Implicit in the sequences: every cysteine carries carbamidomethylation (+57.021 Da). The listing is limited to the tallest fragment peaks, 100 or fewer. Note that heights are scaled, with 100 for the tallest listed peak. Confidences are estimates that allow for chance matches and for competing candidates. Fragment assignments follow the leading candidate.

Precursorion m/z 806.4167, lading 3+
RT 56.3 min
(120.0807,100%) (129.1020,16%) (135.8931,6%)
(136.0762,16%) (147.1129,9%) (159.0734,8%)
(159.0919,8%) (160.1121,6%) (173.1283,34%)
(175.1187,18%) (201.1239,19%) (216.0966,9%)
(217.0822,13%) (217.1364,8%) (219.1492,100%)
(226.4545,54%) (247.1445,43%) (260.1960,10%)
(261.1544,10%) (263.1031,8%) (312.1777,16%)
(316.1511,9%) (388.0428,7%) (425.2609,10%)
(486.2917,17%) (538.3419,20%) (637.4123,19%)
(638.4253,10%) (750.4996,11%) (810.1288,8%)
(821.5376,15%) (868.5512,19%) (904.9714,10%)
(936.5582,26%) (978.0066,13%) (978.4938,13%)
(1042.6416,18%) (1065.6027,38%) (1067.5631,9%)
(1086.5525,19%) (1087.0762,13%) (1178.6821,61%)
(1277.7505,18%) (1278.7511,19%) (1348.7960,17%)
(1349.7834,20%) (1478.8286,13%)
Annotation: y1+ at 175.1187, y2+ at 312.1777, y3+ at 425.2609, y4+ at 538.3419, y5+ at 637.4123, y6+ at 750.4996, y7+ at 821.5376, y8+ at 936.5582, y9+ at 1065.6027, y10+ at 1178.6821, y11+ at 1277.7505, y12+ at 1348.7960, y17++ at 978.0066, b2+ at 247.1445, a2+ at 219.1492, int VT-CO at 173.1283, int VT at 201.1239, int SQ at 216.0966, int TD at 217.0822, int DF at 263.1031, int VTD at 316.1511, immonium F at 120.0807, y11+ 13C at 1278.7511
First choice: FVTDFDSQEAVLEDALVLLHR [0.99]
Mods: none; Molecular formula: C109H169N27O35; Monoisotopic mass: 2416.2274 Da; Precursor error: +0.3 ppm; Share of listed intensity explained: 66%; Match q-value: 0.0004; Observed mass: 2416.228 Da; Order taken from the database: F1-V2, T3-D4, F5-E9

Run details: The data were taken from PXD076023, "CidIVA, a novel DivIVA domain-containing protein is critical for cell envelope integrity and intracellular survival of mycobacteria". Recorded for this sample: organism: Mycobacterium smegmatis; material: cell lysate immunoprecipitate; treatment: anti-FLAG pull-down; time: 12 h growth. Cleavage enzyme: trypsin. Fragmentation was carried out by HCD, with orbitrap as the instrument.